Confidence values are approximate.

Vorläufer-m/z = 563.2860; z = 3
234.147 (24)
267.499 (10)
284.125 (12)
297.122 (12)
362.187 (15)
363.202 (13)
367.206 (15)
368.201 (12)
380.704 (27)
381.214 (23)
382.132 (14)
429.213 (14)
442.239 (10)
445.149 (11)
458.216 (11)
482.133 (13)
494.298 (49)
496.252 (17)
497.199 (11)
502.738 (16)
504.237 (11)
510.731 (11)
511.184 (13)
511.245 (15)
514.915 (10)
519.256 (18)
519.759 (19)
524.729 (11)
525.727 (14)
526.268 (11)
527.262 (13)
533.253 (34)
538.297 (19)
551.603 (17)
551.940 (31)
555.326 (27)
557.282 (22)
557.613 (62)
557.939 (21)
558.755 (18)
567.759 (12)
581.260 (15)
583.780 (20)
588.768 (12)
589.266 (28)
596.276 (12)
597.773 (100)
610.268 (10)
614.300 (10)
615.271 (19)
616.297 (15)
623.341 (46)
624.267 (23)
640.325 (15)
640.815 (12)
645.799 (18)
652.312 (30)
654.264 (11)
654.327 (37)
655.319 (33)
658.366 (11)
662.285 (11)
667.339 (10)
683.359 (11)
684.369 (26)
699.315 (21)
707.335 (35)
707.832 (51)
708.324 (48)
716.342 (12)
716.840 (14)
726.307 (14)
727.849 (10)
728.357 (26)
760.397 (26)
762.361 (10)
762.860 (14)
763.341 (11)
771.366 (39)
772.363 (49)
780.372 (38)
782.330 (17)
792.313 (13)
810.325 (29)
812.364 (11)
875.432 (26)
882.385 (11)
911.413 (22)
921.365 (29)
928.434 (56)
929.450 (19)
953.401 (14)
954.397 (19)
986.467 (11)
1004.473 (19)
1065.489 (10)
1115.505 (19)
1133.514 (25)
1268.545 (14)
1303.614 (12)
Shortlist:
#1 KQQGLEEN[Deamidated]HELFSK (confidence 99%)
PTMs: deamidation on N8
Molecular formula: C73H114N20O26
Monoisotopic mass: 1686.8213 Da
Backbone bonds with an ion: 13 of 13
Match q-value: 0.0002
Order taken from the database: none
Labelled peaks: 234.147 y2+, 363.202 y3-H2O+, 367.206 b3-H2O+, 380.704 y6++, 381.214 y3+, 429.213 y7-H2O++, 442.239 b4+, 494.298 y4+, 502.738 y8++, 527.262 int(HELF), 533.253 b9++, 538.297 b5-NH3+, 555.326 b5+, 557.282 p-H2O+++, 588.768 b10-H2O++, 589.266 b10-NH3++, 597.773 b10++, 623.341 y5+, 645.799 b11-NH3++, 652.312 y11++, 667.339 b6-NH3+, 684.369 b6+, 707.335 y12-H2O++, 707.832 y12-NH3++, 716.342 y12++, 716.840 y12++ isotope, 727.849 b12++, 760.397 y6+, 762.361 b13-H2O++, 762.860 b13-NH3++, 771.366 b13++, 780.372 y13++, 875.432 y7+, 911.413 b8-NH3+, 928.434 b8+, 986.467 y8-H2O+, 1004.473 y8+, 1065.489 b9+, 1115.505 y9-H2O+, 1133.514 y9+, 1303.614 y11+

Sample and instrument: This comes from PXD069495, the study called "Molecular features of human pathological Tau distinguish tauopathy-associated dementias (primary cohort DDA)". Species: Homo sapiens. Sample details: material: cerebral cortex; clinical group: Alzheimer disease; extract: sarkosyl-insoluble fraction. Proteins were cut into peptides with trypsin. Mass spectrometer: timsTOF Pro.